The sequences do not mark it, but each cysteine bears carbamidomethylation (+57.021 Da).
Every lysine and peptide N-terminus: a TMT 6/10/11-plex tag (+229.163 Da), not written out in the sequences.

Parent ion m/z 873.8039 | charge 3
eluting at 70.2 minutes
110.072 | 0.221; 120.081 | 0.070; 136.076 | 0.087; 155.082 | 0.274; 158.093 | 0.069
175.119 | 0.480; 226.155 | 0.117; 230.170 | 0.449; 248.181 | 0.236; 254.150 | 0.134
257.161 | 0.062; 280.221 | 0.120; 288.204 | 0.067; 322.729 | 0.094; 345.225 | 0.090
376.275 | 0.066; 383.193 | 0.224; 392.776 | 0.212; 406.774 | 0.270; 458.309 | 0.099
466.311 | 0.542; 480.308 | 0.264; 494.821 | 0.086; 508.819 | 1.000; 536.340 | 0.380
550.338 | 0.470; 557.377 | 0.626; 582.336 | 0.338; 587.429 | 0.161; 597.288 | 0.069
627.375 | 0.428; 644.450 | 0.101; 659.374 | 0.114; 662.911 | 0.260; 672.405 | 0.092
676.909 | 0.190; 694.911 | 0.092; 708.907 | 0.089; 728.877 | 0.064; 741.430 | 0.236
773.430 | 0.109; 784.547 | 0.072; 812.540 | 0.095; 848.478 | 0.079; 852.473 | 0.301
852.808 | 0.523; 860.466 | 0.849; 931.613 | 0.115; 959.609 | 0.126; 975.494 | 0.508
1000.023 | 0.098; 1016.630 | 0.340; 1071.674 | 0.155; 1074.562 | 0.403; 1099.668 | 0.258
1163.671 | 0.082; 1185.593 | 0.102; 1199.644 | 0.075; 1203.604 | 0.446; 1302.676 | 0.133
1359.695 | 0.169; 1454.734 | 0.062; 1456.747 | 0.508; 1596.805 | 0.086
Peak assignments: y1 +R at 175.119, y3 +AV at 345.225, y4 +L at 458.309, y5 +V at 557.377, y6 +D at 672.405, y8 +GM at 860.466, y9 +D at 975.494, y10 +V at 1074.562, y11 +E at 1203.604, y12 +V at 1302.676, y13 +G at 1359.695, y14 +P at 1456.747, y14^2+ at 728.877, b1 +K at 587.429, b2 +G at 644.450, b2^2+ at 322.729, b4 +PA at 812.540, b4^2+ at 406.774, b5 +F at 959.609, b5^2+ at 480.308, b6 +G at 1016.630, b6^2+ at 508.819, b7 +M(+15.99) at 1163.671, b7^2+ at 582.336, b9^2+ +PG at 659.374, b10^2+ +V at 708.907, b11^2+ +E at 773.430, y1-NH3 at 158.093, y2-NH3 at 257.161, y11-H2O at 1185.593, y16-CH4SO at 1596.805, b7-CH4SO at 1099.668, a4 at 784.547, a5 at 931.613, p-CH4SO^3+ at 852.473, internal-GP at 155.082, internal-PGV at 254.150, internal-PGVE at 383.193, internal-PGVEVD at 597.288, imm F at 120.081, whole tag at 230.170, p-CH4SO^3+ 13C at 852.808
Putative IDs:
- KGPAFGM(+15.99)PGVEVDGMDVLAVR: high, 99%
Modifications: oxidation on M7; Calculated monoisotopic mass: 2618.3966 Da; Bonds covered: 17 of 20; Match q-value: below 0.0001; From protein: Pyruvate dehydrogenase E1 component subunit alpha (pdhA, Q31LU5); Residues: 215-235; Observed mass: 2618.390 Da

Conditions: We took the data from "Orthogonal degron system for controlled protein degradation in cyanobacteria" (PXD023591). This one is from Synechococcus elongatus PCC 7942 = FACHB-805. Peptides were generated by digestion with trypsin.